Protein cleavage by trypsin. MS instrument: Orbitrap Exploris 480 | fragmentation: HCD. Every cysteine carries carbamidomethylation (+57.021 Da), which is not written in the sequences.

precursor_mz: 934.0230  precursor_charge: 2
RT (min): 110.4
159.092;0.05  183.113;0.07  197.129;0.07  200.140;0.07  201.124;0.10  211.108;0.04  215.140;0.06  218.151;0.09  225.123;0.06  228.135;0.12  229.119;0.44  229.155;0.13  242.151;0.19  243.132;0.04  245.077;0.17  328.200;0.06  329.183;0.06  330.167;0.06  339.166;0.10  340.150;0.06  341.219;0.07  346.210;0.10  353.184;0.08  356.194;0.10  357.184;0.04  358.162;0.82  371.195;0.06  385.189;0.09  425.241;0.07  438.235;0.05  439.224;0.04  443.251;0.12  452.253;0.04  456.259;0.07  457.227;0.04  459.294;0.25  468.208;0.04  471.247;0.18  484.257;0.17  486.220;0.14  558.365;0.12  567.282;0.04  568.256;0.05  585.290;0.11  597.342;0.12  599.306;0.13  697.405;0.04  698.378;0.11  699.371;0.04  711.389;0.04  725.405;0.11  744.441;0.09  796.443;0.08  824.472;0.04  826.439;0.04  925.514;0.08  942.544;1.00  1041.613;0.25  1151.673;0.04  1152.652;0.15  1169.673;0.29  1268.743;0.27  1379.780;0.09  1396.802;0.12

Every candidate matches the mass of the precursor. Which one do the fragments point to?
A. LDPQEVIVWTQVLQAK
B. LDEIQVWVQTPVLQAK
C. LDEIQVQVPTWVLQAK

Candidate C, LDEIQVQVPTWVLQAK. Matched b and y ions by option: 5 for A, 12 for B and 16 for C.

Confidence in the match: 99%
Peaks accounted for: 218.151: y2 | 346.210: y3 | 459.294: y4 | 558.365: y5 | 744.441: y6 | 942.544: y8 | 1041.613: y9 | 1169.673: y10 | 1268.743: y11 | 1396.802: y12 | 229.119: b2 | 358.162: b3 | 471.247: b4 | 599.306: b5 | 698.378: b6 | 826.439: b7 | 200.140: y2-H2O | 328.200: y3-H2O | 329.183: y3-NH3 | 1152.652: y10-NH3 | 1379.780: y12-NH3 | 211.108: b2-H2O | 340.150: b3-H2O | 201.124: a2 | 330.167: a3 | 443.251: a4 | 197.129: int. VP | 228.135: int. QV | 242.151: int. IQ | 245.077: int. DE | 341.219: int. IQV | 353.184: int. EIQ-H2O | 356.194: int. QVQ | 371.195: int. EIQ | 385.189: int. PTW | 484.257: int. VPTW | 486.220: int. DEIQ | 597.342: int. PTWVL | 725.405: int. PTWVLQ | 159.092: imm W